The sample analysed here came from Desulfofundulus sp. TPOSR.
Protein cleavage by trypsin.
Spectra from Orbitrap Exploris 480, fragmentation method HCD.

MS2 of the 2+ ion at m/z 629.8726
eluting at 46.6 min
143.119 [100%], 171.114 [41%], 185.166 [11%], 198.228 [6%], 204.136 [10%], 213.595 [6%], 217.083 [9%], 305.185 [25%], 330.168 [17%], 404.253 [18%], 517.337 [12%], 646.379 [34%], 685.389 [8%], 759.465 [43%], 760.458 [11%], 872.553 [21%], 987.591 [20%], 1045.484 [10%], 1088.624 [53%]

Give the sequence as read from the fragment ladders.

The neutral mass calculated from the precursor m/z 629.8726 and charge 2+ is 1257.731 Da.

y ladder (C-terminus first), start = water + proton (19.018):
y2 204.136: +185.118 = a gap that could be G + K
y3 305.185: +101.049 = T
y4 404.253: +99.068 = V
y5 517.337: +113.084 = L/I
y6 646.379: +129.042 = E
y7 759.465: +113.086 = L/I
y8 872.553: +113.088 = L/I
y9 987.591: +115.038 = D
y10 1088.624: +101.033 = T
Whole peptide (MH+) minus the last y ion: 170.11 = a gap that could be A + V, or G + L/I

Combined: <gap 170.11>TDLLELVT<gap 185.118>. These steps give only the mass of each gap. L stands for leucine or isoleucine, which have the same mass.

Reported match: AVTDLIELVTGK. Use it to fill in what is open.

AV accounts for the 170.11 gap (calc. 170.106).
GK accounts for the 185.118 gap (calc. 185.116).
Its calculated mass is 1257.718 Da, and the precursor gives 1257.731.

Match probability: 99%
Matched peaks:
a2 143.119
y10 1088.624
y7 759.465
b2 171.114
y6 646.379
y3 305.185
y8 872.553
y9 987.591
y4 404.253
int. TDL 330.168
y5 517.337
y2 204.136
int. TD 217.083